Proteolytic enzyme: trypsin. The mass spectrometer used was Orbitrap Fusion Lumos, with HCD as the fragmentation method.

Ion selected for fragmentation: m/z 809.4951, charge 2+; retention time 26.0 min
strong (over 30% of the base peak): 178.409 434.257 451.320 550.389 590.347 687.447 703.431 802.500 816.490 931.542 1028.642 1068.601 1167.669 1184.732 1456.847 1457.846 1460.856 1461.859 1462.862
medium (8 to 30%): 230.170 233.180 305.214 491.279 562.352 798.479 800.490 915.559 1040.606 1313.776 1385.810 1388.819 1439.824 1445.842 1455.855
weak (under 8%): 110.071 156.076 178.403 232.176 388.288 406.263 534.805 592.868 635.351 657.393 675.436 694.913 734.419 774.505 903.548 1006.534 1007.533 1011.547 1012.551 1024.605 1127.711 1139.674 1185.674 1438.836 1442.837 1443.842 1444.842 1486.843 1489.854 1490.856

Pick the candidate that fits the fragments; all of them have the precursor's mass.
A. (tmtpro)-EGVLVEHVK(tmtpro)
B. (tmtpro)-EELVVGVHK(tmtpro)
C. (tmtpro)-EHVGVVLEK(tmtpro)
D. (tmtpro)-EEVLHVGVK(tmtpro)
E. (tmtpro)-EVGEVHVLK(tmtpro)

The answer is A. For the b and y ions, the match counts are 18 for A, 7 for B, 5 for C, 8 for D and 7 for E.

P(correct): 0.99
Annotated peaks: 110.071 [immonium H], 305.214 [whole tag], 406.263 [a1], 434.257 [b1], 451.320 [y1], 491.279 [b2], 534.805 [b7 2+], 550.389 [y2], 562.352 [a3], 590.347 [b3], 592.868 [y8 2+], 675.436 [a4], 687.447 [y3], 703.431 [b4], 774.505 [a5], 798.479 [y4-H2O], 800.490 [precursor-H2O 2+], 802.500 [b5], 816.490 [y4], 903.548 [a6], 915.559 [y5], 931.542 [b6], 1028.642 [y6], 1040.606 [a7], 1068.601 [b7], 1127.711 [y7], 1139.674 [a8], 1167.669 [b8], 1184.732 [y8]